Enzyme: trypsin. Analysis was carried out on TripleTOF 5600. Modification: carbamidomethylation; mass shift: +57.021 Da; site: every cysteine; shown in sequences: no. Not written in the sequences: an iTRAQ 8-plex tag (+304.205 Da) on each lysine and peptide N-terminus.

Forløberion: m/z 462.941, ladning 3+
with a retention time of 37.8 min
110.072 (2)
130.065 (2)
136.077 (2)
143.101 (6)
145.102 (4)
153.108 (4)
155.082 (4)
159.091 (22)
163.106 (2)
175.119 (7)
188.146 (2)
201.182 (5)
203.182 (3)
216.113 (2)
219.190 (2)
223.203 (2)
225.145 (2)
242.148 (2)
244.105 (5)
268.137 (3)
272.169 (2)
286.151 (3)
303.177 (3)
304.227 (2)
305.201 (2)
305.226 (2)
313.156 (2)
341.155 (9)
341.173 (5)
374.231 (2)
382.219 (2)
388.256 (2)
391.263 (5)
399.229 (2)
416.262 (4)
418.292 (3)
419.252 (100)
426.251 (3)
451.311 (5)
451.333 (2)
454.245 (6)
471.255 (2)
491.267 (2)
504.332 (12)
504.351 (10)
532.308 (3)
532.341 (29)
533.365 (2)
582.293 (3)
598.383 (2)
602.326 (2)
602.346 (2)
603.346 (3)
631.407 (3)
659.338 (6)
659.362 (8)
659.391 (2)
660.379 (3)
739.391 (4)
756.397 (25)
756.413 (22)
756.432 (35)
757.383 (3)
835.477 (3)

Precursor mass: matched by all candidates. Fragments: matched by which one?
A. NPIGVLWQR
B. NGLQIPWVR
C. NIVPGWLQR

Answer: C
Ion matches (b and y): 4 for A, 2 for B and 9 for C.

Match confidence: confident
Ions assigned: 155.082 PG internal, 159.091 immonium W, 175.119 y1, 242.148 LQ internal, 286.151 y2-NH3, 303.177 y2, 391.263 a1, 399.229 y3-NH3, 416.262 y3, 419.252 b1, 454.245 PGWL internal, 504.351 a2, 532.341 b2, 602.346 y4, 631.407 b3, 659.362 y5, 739.391 y6-NH3, 756.413 y6